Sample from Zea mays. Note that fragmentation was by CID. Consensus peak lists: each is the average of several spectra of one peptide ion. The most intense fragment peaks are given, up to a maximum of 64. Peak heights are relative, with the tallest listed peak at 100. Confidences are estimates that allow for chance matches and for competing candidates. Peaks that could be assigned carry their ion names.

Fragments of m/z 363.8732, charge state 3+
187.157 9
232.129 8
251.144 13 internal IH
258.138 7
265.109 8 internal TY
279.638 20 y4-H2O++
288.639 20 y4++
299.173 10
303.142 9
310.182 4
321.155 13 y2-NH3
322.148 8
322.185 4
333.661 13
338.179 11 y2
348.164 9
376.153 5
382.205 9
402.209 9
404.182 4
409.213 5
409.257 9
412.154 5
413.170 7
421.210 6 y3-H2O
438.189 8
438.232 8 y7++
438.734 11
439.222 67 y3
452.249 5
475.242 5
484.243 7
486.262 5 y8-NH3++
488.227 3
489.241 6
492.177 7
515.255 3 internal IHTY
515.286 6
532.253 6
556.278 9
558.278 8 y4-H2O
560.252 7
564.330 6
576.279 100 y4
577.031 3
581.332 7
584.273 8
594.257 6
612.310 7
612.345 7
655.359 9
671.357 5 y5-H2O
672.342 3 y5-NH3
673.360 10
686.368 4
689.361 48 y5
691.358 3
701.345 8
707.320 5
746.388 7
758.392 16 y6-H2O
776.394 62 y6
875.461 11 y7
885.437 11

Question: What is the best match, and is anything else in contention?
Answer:
1. TLVSIHTYR - very strong